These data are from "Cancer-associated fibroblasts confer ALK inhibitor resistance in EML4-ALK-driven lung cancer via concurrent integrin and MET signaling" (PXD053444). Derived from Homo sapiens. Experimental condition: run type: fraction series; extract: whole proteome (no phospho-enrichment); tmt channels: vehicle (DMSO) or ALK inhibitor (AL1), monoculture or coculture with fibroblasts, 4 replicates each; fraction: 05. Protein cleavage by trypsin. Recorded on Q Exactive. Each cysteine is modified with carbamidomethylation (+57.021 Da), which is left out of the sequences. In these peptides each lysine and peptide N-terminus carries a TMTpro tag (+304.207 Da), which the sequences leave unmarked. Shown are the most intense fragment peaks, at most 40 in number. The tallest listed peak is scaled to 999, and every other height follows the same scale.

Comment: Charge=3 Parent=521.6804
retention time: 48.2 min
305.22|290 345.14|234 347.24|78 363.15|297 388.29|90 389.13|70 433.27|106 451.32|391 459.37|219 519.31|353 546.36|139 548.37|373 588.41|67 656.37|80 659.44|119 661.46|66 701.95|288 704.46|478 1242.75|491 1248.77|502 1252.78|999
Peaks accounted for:
- y1 +K, 451.32
- y2 +P, 548.37
- y3 +L, 661.46
- b1 +Q, 433.27
- b2 +L, 546.36
- b3 +L, 659.44
- cleaved tag, 305.22
Rank 1: QLLSRLPK
Conf.: low
Runners-up: QILSRLPK, low
The I/L forms fit the peaks equally well.